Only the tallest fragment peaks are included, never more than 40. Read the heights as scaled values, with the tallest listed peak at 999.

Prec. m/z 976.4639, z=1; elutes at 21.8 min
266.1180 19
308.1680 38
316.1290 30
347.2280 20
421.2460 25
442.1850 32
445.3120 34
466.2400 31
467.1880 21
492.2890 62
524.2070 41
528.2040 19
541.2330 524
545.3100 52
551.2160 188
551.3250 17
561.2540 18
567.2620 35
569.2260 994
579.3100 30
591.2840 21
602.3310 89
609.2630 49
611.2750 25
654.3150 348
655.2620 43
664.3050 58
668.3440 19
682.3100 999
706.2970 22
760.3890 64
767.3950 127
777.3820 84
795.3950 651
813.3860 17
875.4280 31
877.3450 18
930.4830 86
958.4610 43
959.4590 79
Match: TDSAGHILY, 99%
Mods: none | Molecular formula: C43H65N11O15 | Calculated mass: 975.4662 Da | Precursor error: -9.8 ppm | Share of listed intensity explained: 86% | Cleavages seen: 7 of 8 | From protein: Transmembrane emp24 domain-containing protein 10 (TMED10, P49755) | Location: 77-85 | Species: Homo sapiens | Observed mass: 975.457 Da | Order not fixed by the main ion series: S3-A4
Identified fragments:
y4+	545.3100
y5+ +G	602.3310
y7+ +SA	760.3890
y8+ +D	875.4280
b6+	569.2260
b7+ +I	682.3100
b8+ +L	795.3950
b6-H2O+	551.2160
b7-H2O+	664.3050
b8-H2O+	777.3820
a6+	541.2330
a7+	654.3150
a8+	767.3950
prec-H2O+	958.4610
prec-NH3+	959.4590
internal GHI	308.1680

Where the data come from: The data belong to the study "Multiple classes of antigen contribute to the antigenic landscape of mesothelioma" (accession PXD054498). The sample is from Homo sapiens. The study maps the HLA class I immunopeptidome of mesothelioma to find candidate vaccine antigens such as cancer-testis antigens, endogenous retrovirus peptides and modified peptides. This deposit holds four pleural effusion cell samples, one per patient with epithelioid mesothelioma, each analysed once; there is no control group. The spectra come from peptides that were not subjected to protease digestion. Instrument used: Bruker Daltonics timsTOF series.